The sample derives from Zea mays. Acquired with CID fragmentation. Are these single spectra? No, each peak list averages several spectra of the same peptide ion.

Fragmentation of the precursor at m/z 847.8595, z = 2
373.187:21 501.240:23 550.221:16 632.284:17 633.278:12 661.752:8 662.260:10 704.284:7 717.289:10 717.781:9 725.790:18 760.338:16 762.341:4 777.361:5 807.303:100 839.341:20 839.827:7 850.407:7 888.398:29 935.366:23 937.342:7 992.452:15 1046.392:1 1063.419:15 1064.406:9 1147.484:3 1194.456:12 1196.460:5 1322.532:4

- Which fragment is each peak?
  373.187 -> b3; 501.240 -> b4; 550.221 -> y4; 632.284 -> b5; 633.278 -> b5 M+1; 661.752 -> y10(2+); 662.260 -> y10(2+) M+1; 725.790 -> y11(2+); 760.338 -> b6; 807.303 -> y6; 839.341 -> prec-17(2+); 888.398 -> b7; 935.366 -> y7; 1046.392 -> y8-17; 1063.419 -> y8; 1064.406 -> y8 M+1; 1194.456 -> y9; 1322.532 -> y10

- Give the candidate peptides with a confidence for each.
  * MIQQMQQPC[Carbamidomethyl]NEC[Carbamidomethyl]K 99%